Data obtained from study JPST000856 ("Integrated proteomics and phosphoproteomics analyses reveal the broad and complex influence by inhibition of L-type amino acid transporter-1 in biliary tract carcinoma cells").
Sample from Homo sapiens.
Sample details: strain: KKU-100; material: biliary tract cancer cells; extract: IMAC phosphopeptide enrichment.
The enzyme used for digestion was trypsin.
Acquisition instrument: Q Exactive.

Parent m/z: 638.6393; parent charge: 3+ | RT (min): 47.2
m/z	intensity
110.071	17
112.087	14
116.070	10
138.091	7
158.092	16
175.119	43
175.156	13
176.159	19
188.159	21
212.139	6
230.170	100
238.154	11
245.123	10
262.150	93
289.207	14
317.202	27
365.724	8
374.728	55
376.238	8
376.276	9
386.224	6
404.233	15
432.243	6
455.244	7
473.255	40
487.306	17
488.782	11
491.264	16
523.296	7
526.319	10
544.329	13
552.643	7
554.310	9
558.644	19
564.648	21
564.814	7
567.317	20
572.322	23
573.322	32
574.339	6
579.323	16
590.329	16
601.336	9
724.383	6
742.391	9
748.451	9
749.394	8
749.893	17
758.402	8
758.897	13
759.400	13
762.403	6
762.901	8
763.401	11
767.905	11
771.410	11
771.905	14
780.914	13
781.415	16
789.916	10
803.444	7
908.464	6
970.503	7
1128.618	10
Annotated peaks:
- y1, 175.119
- y2, 262.150
- y4, 748.451
- y4(2+), 374.728
- y5(2+), 432.243
- y6(2+), 488.782
- b1, 317.202
- b2, 404.233
- b3, 491.264
- b4, 590.329
- y1-NH3, 158.092
- y2-NH3, 245.123
- y4-H2O(2+), 365.724
- y7-H3PO4(2+), 523.296
- b2-H2O, 386.224
- b3-H2O, 473.255
- b4-H2O, 572.322
- a1, 289.207
- a2, 376.238
- int K[TMT6plex]E, 487.306
- int K[TMT6plex]ES, 574.339
- imm(R-NH3), 112.087
- whole tag, 230.170
Best candidate: [TMT6plex]-SSSVT[Phospho]S[Phospho]IDK[TMT6plex]ESR
Est. probability: 0.95
Formula: C67[13C]8H132N18[15N]2O33P2; Calculated mass: 1912.8950 Da; Error: +0.6 ppm; Share of listed intensity explained: 53%; Bonds covered: 9 of 11; Source protein: Syntaxin-binding protein 5 (STXBP5, Q5T5C0); Order taken from the database: T5-S6, K9-E10